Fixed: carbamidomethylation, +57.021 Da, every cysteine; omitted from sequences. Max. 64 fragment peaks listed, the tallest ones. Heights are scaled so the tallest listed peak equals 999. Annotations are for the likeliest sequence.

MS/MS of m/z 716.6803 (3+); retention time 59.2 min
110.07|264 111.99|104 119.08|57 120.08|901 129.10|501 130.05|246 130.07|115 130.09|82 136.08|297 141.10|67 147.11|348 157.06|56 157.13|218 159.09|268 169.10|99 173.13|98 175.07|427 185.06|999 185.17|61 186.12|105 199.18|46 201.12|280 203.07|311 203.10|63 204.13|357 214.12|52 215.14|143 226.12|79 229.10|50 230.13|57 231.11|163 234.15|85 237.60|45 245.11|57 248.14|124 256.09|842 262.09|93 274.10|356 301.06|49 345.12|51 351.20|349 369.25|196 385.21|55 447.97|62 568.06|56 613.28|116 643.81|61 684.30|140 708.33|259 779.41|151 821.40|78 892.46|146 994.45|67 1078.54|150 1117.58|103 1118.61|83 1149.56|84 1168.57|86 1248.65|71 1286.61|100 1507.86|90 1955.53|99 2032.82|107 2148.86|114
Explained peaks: 110.07: Imm-H, 120.08: Imm-F, 129.10: y1-H2O, 130.09: y1-NH3, 147.11: y1, 159.09: Imm-W, 175.07: a2, 185.06: b2-H2O, 186.12: y2-H2O, 203.07: b2, 204.13: y2, 215.14: internal-IT, 256.09: b3-H2O, 262.09: internal-TC, 274.10: b3, 351.20: y3, 643.81: y11++, 708.33: y6, 821.40: y7, 892.46: y8, 1078.54: y9, 1149.56: y10, 1286.61: y11
Peptide call: DSAITCTLHAWALNENFGK - 0.99
Theoretical neutral mass: 2147.0106 Da; Explained intensity: 63%; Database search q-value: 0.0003; Protein: MscS family small conductance mechanosenstiveion channel (tpn32, S6A0L1); Residues: 247-265; Precursor neutral mass: 2147.019 Da; Residues the ladder does not order: D1-S2, I4-L8, N14-N16

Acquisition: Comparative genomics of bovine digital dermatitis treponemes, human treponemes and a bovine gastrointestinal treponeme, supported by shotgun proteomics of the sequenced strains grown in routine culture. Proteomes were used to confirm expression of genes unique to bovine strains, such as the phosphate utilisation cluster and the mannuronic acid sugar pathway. Recorded for this sample: organism: Treponema pedis; material: cell pellet. The enzyme used for digestion was trypsin. Analysis was carried out on Q Exactive.